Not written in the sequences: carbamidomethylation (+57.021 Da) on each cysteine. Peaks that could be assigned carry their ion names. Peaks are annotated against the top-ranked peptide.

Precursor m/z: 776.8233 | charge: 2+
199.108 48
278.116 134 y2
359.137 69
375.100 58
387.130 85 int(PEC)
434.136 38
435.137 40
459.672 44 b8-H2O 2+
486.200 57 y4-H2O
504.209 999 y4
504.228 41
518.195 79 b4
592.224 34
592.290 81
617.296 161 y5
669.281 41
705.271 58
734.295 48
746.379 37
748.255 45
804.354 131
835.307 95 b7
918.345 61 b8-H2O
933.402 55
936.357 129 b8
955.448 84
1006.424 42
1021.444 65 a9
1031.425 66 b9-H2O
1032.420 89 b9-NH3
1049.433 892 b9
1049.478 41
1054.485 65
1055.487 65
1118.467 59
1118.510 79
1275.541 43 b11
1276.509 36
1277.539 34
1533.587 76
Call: KCNDGEMTLPECV, probable
Precursor mass error: -3.0 ppm; Intensity explained: 68%; Bonds covered: 5 of 12; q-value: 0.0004; Observed mass: 1551.632 Da; Order taken from the database: K1-D4, G5-M7, P10-E11, C12-V13

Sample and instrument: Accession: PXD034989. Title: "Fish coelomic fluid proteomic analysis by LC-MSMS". The enzyme used for digestion was trypsin. The measurements were made on timsTOF Pro.